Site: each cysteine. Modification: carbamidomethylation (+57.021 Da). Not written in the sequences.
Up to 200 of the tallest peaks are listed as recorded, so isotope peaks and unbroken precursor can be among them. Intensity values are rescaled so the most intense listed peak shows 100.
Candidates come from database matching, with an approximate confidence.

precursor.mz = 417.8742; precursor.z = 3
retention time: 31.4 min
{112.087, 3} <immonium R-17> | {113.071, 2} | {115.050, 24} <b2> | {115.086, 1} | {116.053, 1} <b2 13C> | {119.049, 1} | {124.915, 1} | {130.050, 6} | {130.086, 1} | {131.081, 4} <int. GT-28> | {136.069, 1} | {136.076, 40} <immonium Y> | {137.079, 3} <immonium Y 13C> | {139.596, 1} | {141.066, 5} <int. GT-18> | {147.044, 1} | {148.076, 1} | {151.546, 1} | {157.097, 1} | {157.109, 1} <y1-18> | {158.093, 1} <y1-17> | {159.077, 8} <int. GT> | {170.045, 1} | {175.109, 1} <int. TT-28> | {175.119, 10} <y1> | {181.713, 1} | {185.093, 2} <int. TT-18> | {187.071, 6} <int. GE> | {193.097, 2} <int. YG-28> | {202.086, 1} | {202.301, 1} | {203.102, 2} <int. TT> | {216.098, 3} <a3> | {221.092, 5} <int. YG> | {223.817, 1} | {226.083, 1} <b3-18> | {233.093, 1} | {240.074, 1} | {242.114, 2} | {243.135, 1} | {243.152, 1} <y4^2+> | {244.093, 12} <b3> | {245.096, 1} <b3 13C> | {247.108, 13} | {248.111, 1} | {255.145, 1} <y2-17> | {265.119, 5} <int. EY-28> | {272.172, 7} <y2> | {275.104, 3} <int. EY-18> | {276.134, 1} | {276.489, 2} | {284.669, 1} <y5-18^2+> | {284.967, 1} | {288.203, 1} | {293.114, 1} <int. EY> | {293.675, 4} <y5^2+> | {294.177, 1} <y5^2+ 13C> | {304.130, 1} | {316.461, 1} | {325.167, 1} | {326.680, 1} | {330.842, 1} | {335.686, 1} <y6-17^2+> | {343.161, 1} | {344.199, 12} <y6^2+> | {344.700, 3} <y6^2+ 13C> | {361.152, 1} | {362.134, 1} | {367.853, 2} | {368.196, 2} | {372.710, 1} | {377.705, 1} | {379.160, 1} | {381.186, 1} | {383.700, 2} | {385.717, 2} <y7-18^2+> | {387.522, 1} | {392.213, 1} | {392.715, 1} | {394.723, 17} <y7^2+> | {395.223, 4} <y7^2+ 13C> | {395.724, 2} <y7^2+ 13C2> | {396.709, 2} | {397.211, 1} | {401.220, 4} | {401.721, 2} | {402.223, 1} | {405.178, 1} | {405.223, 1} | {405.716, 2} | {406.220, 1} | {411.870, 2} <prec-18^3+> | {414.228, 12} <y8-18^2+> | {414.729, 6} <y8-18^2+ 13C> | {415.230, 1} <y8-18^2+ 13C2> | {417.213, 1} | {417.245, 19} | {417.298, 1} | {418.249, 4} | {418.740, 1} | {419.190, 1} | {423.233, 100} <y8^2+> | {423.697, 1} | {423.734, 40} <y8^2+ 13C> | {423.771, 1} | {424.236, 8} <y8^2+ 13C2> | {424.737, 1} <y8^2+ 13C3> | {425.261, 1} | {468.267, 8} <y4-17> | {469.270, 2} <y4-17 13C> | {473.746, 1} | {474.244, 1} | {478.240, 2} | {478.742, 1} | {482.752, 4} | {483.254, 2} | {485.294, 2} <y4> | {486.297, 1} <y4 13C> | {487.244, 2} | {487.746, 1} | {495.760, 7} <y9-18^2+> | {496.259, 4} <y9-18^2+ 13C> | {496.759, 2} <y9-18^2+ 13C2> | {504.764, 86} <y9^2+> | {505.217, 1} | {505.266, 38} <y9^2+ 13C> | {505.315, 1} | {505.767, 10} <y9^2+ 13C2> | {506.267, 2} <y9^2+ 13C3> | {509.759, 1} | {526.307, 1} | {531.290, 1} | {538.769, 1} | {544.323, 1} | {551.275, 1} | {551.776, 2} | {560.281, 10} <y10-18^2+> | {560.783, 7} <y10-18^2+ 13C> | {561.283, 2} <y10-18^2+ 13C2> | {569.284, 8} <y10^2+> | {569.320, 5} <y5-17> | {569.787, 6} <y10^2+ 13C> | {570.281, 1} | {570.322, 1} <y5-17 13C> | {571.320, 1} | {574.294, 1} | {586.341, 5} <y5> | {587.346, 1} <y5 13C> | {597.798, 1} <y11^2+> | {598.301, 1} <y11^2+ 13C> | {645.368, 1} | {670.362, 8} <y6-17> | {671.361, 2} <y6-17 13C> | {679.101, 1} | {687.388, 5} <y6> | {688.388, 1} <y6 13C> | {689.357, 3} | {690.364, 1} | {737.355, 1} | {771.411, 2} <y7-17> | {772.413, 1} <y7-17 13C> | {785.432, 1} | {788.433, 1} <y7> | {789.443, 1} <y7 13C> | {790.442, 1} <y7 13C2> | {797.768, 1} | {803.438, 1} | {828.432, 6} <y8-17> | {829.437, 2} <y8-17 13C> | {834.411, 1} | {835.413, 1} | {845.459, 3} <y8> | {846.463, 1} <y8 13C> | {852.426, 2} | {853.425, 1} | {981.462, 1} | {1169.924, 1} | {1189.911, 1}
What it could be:
- GGEYGTTTGRPR | 99%
Mods: none; Calculated mass: 1250.6004 Da; Explained intensity: 81%; Cleavages seen: 10 of 11; Source protein: Adenylosuccinate synthetase (purA, A0A857DMI8); Protein's organism: Dehalobacter restrictus; Measured neutral mass: 1250.601 Da

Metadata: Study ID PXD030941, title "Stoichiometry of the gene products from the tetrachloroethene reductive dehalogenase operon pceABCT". The material is from Dehalobacter restrictus. Proteins were subjected to digestion with trypsin. The measurements used Orbitrap Exploris 480 as the mass spectrometer and HCD for fragmentation.